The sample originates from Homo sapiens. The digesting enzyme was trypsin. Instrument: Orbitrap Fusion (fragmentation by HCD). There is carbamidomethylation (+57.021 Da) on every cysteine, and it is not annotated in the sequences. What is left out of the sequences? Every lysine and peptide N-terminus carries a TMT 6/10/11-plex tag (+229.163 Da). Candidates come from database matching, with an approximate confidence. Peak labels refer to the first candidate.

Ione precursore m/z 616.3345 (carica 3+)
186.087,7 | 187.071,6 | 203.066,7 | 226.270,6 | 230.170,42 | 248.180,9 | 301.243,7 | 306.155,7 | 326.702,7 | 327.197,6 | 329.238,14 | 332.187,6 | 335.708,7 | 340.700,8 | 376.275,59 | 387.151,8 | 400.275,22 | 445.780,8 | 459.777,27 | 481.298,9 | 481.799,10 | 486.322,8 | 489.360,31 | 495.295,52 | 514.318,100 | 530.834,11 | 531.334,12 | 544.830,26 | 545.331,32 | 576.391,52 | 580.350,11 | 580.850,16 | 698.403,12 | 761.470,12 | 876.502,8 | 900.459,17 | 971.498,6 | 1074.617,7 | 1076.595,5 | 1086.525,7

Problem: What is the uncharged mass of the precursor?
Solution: It comes to 1845.982 Da, via (m/z − 1.00728) × 3.

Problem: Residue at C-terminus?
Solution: That is lysine (K).

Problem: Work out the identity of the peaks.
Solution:
376.275  y1+ +K
489.360  y2+ +L
576.391  y3+ +S
761.470  y5+ +GQ
876.502  y6+ +D
329.238  b1+ +V
400.275  b2+ +A
514.318  b3+ +N
698.403  b5+ +PS
900.459  b7+ +SD
971.498  b8+ +A
1086.525  b9+ +D
301.243  a1+
486.322  a3+
186.087  internal-AN
187.071  internal-DA
203.066  internal-SD
387.151  internal-PSSD
230.170  whole tag

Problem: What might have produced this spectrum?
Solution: VANPSSDADGQSLK
Match probability: 0.99

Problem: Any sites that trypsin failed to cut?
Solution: No, none.

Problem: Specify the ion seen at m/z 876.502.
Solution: m/z 876.502 = y6+; the last 6 residues (DGQSLK), charge 1+.

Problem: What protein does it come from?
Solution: MAX gene-associated protein (MGA, Q8IWI9), residues 2996 to 3009.